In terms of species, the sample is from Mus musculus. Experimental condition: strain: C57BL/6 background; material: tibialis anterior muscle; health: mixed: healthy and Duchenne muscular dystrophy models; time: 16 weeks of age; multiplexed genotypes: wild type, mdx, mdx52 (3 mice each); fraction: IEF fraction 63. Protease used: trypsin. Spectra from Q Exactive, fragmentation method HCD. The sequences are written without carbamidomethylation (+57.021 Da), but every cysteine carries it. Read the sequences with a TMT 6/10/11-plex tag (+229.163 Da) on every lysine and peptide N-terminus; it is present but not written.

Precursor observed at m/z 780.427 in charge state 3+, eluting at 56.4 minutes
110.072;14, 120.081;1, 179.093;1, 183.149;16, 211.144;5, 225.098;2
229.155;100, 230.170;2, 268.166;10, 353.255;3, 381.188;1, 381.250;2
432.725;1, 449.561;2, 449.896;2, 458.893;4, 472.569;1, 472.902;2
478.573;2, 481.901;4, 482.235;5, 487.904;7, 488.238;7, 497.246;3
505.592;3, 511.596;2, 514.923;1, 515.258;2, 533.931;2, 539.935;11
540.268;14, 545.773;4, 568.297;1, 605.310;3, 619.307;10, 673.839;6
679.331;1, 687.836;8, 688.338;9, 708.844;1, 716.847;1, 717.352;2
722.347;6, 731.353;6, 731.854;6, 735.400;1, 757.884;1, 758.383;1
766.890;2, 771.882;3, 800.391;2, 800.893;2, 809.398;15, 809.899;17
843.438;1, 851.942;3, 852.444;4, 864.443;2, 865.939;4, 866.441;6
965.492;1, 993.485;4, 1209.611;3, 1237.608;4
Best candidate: YRGEEEPFHSVGLPIGLPL [confident]
Modified residues: only the fixed ones | Monoisotopic mass: 2338.2524 Da | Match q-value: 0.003 | Protein: Myomesin 2 (Myom2, Q14BI5) | Position in protein: 249-267 | Species: Mus musculus | Cleavage: one end was not made by the enzyme
Explained peaks:
* 110.072 = imm H
* 120.081 = imm F
* 211.144 = y2-H2O
* 225.098 = internal HS
* 229.155 = y2
* 230.170 = whole tag
* 268.166 = internal GLP
* 381.188 = internal HSVG
* 381.250 = y4-H2O
* 432.725 = b5^2
* 488.238 = b6-H2O^2
* 497.246 = b6^2
* 545.773 = b7^2
* 619.307 = b8^2
* 687.836 = b9^2
* 688.338 = b9^2 M+1
* 722.347 = b10-H2O^2
* 731.353 = b10^2
* 731.854 = b10^2 M+1
* 735.400 = b4
* 771.882 = b11-H2O^2
* 800.391 = b12-H2O^2
* 800.893 = b12-H2O^2 M+1
* 809.398 = b12^2
* 809.899 = b12^2 M+1
* 864.443 = b5
* 865.939 = b13^2
* 866.441 = b13^2 M+1
* 965.492 = a6
* 993.485 = b6
* 1209.611 = a8
* 1237.608 = b8